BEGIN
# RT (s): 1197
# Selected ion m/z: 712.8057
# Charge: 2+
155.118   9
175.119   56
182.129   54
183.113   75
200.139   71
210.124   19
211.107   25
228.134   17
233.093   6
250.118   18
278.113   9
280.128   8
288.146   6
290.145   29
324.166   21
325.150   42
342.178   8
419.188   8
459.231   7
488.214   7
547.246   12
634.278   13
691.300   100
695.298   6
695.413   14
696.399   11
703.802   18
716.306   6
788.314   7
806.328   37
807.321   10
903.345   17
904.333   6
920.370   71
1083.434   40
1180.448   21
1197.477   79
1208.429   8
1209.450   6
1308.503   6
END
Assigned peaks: 175.119 (y(1)); 200.139 (a(2)); 210.124 (b(2)-H2O); 211.107 (b(2)-NH3); 228.134 (b(2)); 250.118 (int NY-CO); 278.113 (int NY); 290.145 (y(2)); 324.166 (b(3)-H2O); 325.150 (b(3)-NH3); 342.178 (b(3)); 419.188 (y(3)); 488.214 (b(4)-NH3); 547.246 (y(4)); 634.278 (y(5)); 691.300 (y(6)); 703.802 (precursor-H2O(2+)); 716.306 (b(6)-H2O); 788.314 (y(7)-H2O); 806.328 (y(7)); 903.345 (y(8)-NH3); 920.370 (y(8)); 1083.434 (y(9)); 1180.448 (y(10)-NH3); 1197.477 (y(10))
Best match: QVNYNDGSQEDR, 99%
Mods: none
Chemical formula: C56H85N19O25
Monoisotopic mass: 1423.5964 Da
Mass error: +0.3 ppm
Bonds covered: 10 of 11
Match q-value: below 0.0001
Organism: Homo sapiens
Residues the ladder does not order: Q1-V2

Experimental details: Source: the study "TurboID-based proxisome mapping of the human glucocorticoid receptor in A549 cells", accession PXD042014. Sample species: Homo sapiens. Recorded for this sample: strain: A549; material: cells; extract: streptavidin pull-down of biotinylated proteins. Proteolytic enzyme: trypsin. MS/MS on Q Exactive HF, fragmentation by HCD.